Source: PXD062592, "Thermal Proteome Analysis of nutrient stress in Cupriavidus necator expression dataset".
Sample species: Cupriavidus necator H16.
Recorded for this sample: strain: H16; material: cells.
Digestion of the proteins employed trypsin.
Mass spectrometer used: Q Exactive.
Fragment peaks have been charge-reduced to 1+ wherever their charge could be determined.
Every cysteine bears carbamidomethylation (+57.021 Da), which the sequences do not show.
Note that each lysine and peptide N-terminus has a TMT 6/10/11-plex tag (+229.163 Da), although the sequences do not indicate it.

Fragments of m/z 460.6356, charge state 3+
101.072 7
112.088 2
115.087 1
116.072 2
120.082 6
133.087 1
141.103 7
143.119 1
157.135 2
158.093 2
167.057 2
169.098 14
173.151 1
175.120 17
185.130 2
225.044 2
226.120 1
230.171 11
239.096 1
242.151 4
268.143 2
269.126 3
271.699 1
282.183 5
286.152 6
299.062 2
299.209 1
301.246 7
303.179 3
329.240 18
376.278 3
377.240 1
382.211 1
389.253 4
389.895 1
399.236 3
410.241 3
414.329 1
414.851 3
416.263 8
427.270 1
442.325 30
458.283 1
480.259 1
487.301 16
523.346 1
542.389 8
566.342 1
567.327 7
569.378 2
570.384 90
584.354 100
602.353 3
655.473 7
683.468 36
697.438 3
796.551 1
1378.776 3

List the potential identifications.
VLQLLPALQR
Confidence: 0.99
Competing matches: none

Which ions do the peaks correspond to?
imm(Q): 101.072
imm(R-17): 112.088
internal PA-28: 141.103
internal AL-28: 157.135
y1-17: 158.093
internal PA: 169.098
y1: 175.120
internal AL: 185.130
intact tag: 230.171
internal LQ: 242.151
internal LPA: 282.183
y2-17: 286.152
a1: 301.246
y2: 303.179
b1: 329.240
y3-17: 399.236
internal PALQ: 410.241
a2: 414.329
y3: 416.263
b2: 442.325
y4: 487.301
a3: 542.389
y5-17: 567.327
b3: 570.384
y5: 584.354
a4: 655.473
b4: 683.468
y6: 697.438
b5: 796.551

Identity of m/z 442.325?
m/z 442.325 is identified as b2, representing the first 2 residues (VL), charge 1+.

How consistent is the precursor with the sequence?
Expected m/z 460.6360; deviation -1.0 ppm.

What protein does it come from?
IclR family transcriptional regulator (H16_B1889, Q0K003), residues 243 to 252.